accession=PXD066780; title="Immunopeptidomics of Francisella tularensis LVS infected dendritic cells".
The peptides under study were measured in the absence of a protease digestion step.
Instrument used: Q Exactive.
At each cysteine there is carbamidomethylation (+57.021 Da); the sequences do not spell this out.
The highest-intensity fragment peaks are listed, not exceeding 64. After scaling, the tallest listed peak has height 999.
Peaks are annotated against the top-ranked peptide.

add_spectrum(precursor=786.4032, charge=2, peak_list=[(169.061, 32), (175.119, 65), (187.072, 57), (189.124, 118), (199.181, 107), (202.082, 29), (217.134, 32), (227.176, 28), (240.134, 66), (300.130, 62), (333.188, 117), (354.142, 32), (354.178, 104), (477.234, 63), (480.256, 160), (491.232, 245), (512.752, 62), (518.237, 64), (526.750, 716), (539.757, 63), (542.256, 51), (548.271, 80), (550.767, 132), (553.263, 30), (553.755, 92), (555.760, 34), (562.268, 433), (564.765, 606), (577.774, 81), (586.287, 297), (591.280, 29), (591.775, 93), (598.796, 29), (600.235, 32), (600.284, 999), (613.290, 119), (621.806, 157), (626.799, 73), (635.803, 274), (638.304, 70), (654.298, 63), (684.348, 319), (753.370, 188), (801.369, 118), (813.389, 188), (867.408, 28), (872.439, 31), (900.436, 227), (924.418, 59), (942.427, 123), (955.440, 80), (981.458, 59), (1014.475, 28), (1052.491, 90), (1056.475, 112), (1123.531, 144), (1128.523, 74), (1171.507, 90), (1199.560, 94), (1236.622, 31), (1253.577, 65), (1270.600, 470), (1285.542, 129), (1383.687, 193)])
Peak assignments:
189.124  y2
638.304  b6
801.369  b7
900.436  b8
1014.475  b10
1128.523  b11
564.765  b11++
1199.560  b12
600.284  b12++
1270.600  b13
635.803  b13++
1383.687  b14
555.760  b11-H2O++
591.280  b12-H2O++
591.775  b12-NH3++
1253.577  b13-NH3
626.799  b13-H2O++
217.134  a2
872.439  a8
199.181  internal LI-CO
227.176  internal LI
300.130  internal GGNA
354.178  internal PGAQ
654.298  internal PGAQHY
Likeliest peptide: FPGAQHYVGGNAALIG - 0.98
Mods: none
Chemical formula: C72H106N20O20
Error: +1.7 ppm
Bonds covered: 8 of 15
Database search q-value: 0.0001
Protein: ADP-dependent glucokinase (Adpgk, Q8VDL4)
Position in protein: 149-164
Species: Mus musculus
Precursor neutral mass: 1570.792 Da
Order taken from the database: F1-H6, I15-G16